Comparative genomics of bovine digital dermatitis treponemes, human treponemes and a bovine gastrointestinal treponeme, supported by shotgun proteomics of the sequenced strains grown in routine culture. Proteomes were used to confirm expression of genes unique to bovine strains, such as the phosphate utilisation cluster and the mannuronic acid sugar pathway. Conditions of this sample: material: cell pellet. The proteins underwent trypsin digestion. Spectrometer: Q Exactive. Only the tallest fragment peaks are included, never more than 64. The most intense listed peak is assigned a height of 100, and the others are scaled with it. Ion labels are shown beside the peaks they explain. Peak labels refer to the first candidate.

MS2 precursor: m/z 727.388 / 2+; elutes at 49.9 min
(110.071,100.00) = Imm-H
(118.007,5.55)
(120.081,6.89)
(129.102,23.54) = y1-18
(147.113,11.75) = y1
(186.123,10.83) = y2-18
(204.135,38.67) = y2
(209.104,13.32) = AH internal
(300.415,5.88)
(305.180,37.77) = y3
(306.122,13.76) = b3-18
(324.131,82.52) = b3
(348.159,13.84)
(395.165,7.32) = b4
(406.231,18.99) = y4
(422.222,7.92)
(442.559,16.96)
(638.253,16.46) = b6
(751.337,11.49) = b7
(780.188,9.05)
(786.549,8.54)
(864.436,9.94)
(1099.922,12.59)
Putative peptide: DAHANEILALTTGK
How sure: 99%
Modifications: none
Calculated monoisotopic mass: 1452.7573 Da
Share of listed intensity explained: 80%
Bond coverage: 8 of 13
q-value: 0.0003
From protein: Probable sugar-binding periplasmic protein (HMPREF9195_00152, A0AA87NSF0)
Residues: 354-367
Precursor neutral mass: 1452.761 Da
Stretches of unproven order: D1-H3, N5-E6, L8-L10